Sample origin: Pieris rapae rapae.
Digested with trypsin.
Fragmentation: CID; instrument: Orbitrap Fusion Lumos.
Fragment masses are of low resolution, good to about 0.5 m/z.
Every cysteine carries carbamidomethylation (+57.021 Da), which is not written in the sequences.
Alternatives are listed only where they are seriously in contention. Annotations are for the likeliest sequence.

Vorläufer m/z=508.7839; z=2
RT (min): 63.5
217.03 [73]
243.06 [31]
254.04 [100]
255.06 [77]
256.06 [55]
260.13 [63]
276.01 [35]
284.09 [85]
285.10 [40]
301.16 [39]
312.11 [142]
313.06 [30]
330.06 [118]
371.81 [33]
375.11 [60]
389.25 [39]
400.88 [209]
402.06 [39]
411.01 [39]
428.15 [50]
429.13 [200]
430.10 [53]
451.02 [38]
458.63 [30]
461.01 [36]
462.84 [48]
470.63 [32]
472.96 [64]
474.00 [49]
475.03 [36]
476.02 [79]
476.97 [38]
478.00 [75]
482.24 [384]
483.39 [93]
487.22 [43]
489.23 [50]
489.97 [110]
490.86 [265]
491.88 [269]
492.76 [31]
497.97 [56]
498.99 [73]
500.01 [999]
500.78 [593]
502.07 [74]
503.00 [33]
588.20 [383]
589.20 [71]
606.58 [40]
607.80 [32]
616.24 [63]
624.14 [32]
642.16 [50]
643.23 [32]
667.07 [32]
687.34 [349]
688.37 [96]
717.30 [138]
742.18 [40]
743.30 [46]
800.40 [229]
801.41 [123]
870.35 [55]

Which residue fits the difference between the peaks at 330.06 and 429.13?
The gap comes to 99.07. The residue that fits is valine (V), residue mass 99.07.

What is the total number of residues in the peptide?
A total of 9 residues.

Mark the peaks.
y2 +IK	260.13
y3 +D	375.11
y5 +NV	588.20
y6 +V	687.34
y7 +L	800.40
y7++	400.88
b2 +DT	217.03
b3 +L	330.06
b4 +V	429.13
b8	870.35
y2-NH3	243.06
b3-H2O	312.11
precursor-H2O++	500.01
b4 M+1	430.10
y5 M+1	589.20
y6 M+1	688.37
y7 M+1	801.41

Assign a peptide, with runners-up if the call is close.
1. DTLVNVDIK	99%

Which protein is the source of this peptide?
Uncharacterized protein (PIBRA_LOCUS13498, A0A9P0XJX8, Pieris brassicae), residues 31 to 39 (other genes whose proteins hold it: 1).

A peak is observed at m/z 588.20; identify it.
The signal at m/z 588.20 is annotated y5: the last 5 residues (NVDIK), charge 1+.

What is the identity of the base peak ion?
The ion precursor-H2O++ accounts for m/z 500.01: the whole peptide after loss of water.

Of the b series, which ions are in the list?
b2, b3, b4 and b8.